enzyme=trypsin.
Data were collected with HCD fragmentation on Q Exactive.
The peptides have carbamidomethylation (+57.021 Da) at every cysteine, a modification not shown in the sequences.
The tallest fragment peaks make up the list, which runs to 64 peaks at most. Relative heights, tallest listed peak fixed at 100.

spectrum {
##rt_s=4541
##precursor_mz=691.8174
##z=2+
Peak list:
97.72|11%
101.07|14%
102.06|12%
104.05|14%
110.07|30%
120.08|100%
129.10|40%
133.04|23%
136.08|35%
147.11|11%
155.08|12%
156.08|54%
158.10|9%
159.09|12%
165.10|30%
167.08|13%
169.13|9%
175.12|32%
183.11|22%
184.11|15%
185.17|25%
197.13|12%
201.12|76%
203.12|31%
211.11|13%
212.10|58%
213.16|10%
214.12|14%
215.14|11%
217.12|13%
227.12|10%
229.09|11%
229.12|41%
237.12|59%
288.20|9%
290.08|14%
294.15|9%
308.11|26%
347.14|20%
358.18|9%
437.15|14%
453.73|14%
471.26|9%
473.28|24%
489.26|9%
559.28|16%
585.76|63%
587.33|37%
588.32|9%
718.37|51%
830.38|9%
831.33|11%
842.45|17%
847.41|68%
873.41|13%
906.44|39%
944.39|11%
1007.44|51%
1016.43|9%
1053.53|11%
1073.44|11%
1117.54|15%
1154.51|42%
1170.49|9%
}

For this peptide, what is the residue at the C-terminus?
It is arginine (R).

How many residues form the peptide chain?
Residues: 11.

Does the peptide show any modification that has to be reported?
The answer is no.

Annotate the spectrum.
120.08 imm(F); 201.12 a2; 847.41 y7; 1007.44 y8; 718.37 y6; 1154.51 y9; 229.12 b2; 587.33 y5; 175.12 y1; 473.28 y4; 133.04 imm(C(cam)); 104.05 imm(M); 437.15 internal FCE; 101.07 imm(Q); 211.11 b2-H2O; 102.06 a1; 358.18 b3-H2O; 830.38 y7-NH3; 288.20 y2

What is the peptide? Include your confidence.
EVFCEMNGQLR, 99%

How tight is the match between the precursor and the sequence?
theoretical_mz=691.8132; error=+6.1 ppm.

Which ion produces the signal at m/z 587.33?
The ion at m/z 587.33 is y5, corresponding to the last 5 residues (NGQLR), charge 1+.

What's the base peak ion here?
The m/z 120.08 peak is imm(F), meaning the immonium ion of phenylalanine.

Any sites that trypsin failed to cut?
Missed cleavages: none.